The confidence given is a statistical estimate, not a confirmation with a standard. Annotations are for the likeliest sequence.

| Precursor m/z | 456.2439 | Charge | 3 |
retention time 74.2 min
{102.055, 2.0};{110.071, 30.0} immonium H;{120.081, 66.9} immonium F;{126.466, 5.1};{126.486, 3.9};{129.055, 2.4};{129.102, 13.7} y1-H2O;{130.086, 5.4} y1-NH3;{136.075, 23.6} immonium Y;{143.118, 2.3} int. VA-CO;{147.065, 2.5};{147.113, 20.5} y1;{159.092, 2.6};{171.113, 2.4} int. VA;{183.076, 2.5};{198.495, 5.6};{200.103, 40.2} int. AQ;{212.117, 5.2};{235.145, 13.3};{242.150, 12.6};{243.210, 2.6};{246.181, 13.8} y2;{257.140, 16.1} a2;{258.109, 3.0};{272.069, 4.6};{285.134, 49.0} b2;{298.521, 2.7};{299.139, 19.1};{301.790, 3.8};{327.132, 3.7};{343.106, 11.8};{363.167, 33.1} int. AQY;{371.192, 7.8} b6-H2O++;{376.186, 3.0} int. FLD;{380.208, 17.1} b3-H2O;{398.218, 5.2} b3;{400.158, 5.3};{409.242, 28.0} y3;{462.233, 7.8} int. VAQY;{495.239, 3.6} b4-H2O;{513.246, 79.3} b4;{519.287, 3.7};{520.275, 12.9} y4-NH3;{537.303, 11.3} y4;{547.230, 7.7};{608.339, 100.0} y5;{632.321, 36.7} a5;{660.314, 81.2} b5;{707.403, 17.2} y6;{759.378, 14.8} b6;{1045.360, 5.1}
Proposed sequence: HFLDFVAQYVK, probability 99%
Modifications: none | Chemical formula: C67H95N15O16 | Mass error: +1.3 ppm | Share of listed intensity explained: 85% | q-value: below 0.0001 | Precursor neutral mass: 1365.710 Da

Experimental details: This sample is of Sordaria macrospora origin. Sample conditions: strain: R19027 (wild type); genotype: wild type; genome: PRJNA391581; material: mycelium; time: 7 days; medium: BMM liquid medium; method: trypsin digestion, pH 8. The protease used was trypsin.